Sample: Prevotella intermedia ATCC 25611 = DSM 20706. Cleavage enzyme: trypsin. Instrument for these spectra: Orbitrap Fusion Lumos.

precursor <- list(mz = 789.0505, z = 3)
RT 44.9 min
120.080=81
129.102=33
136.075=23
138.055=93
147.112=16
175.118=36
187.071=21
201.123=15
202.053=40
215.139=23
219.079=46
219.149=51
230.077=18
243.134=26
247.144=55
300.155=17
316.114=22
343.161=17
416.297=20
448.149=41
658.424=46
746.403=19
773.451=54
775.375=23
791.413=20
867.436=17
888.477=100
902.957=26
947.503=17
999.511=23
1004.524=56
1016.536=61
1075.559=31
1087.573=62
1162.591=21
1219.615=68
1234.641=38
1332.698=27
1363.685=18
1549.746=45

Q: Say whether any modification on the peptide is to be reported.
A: Yes, this peptide carries oxidation on M2 and deamidation on N15.

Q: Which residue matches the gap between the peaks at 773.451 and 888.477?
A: A residue mass of 115.027, that of asparagine (N) with deamidation, matches the observed gap of 115.026.

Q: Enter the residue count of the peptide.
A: The peptide is 21 residues long.

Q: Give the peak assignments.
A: 175.12 = y1 +R, 416.30 = y3 +LK, 658.42 = y5 +IE, 773.45 = y6 +D, 888.48 = y7 +N(deam), 1016.54 = y8 +Q, 1087.57 = y9 +A, 1234.64 = y10 +F, 1363.69 = y11 +E, 1549.75 = y13 +GE, 775.38 = y13++, 867.44 = y15++ +AI, 902.96 = y16++ +A, 219.08 = b2 +AM(ox), 448.15 = b4 +ND, 999.51 = y8-NH3, 187.07 = int GE, 215.14 = int IE-CO, 230.08 = int ND, 243.13 = int IE, 300.16 = int DIA, 316.11 = int GEE, 343.16 = int NDI, 120.08 = F immonium

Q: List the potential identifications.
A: AM(ox)NDIAAIGEEFAQN(deam)DIELKR 0.99

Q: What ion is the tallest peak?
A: m/z 888.477 is due to y7, that is, the last 7 residues (NDIELKR), charge 1+.

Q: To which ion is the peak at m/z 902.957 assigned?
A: The peak at m/z 902.957 comes from y16++, that is, the last 16 residues (AAIGEEFAQNDIELKR), charge 2+.

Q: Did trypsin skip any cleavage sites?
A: n = 1; after K20.